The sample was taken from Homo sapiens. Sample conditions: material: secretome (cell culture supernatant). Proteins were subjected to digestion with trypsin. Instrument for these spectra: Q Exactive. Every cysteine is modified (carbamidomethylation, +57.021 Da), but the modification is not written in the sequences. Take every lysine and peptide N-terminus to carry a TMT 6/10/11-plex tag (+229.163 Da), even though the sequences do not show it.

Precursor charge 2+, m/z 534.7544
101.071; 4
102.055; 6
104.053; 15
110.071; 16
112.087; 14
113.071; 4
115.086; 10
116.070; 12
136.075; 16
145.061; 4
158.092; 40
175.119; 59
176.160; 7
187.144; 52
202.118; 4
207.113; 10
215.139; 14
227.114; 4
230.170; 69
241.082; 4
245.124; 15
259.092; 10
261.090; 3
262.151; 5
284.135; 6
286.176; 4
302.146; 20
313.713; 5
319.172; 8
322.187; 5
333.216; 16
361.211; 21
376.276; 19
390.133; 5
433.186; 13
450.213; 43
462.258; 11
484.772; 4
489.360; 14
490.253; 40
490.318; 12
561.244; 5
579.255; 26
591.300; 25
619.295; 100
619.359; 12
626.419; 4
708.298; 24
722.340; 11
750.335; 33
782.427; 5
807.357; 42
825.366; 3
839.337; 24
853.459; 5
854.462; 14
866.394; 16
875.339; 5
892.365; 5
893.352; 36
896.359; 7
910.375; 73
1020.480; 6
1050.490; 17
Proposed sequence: MEEMGSR
Probability correct: 99%
Modifications: only the fixed ones; Chemical formula: C39[13C]4H74N11[15N]O15S2; Error: -0.0 ppm; Explained intensity: 60%; Source protein: Apolipoprotein E (APOE, P02649); Residues: 236-242; Protein's organism: Homo sapiens; Observed mass: 1067.494 Da; Residues whose order the peaks leave open: none
Matched peaks:
101.071; 4 (none)
102.055; 6 (E immonium)
104.053; 15 (M immonium)
110.071; 16 (none)
112.087; 14 (R-NH3 immonium)
113.071; 4 (none)
115.086; 10 (none)
116.070; 12 (none)
136.075; 16 (none)
145.061; 4 (internal GS)
158.092; 40 (y1-NH3)
175.119; 59 (y1)
176.160; 7 (none)
187.144; 52 (none)
202.118; 4 (none)
207.113; 10 (none)
215.139; 14 (none)
227.114; 4 (none)
230.170; 69 (cleaved tag)
241.082; 4 (internal EE-H2O)
245.124; 15 (y2-NH3)
259.092; 10 (internal EE)
261.090; 3 (internal EM)
262.151; 5 (y2)
284.135; 6 (none)
286.176; 4 (none)
302.146; 20 (y3-NH3)
313.713; 5 (none)
319.172; 8 (y3)
322.187; 5 (none)
333.216; 16 (a1)
361.211; 21 (b1)
376.276; 19 (none)
390.133; 5 (internal EEM)
433.186; 13 (y4-NH3)
450.213; 43 (y4)
462.258; 11 (a2)
484.772; 4 (none)
489.360; 14 (none)
490.253; 40 (b2)
490.318; 12 (none)
561.244; 5 (y5-H2O)
579.255; 26 (y5)
591.300; 25 (a3)
619.295; 100 (b3)
619.359; 12 (none)
626.419; 4 (none)
708.298; 24 (y6)
722.340; 11 (a4)
750.335; 33 (b4)
782.427; 5 (none)
807.357; 42 (b5)
825.366; 3 (none)
839.337; 24 (none)
853.459; 5 (none)
854.462; 14 (none)
866.394; 16 (none)
875.339; 5 (none)
892.365; 5 (none)
893.352; 36 (none)
896.359; 7 (none)
910.375; 73 (none)
1020.480; 6 (none)
1050.490; 17 (none)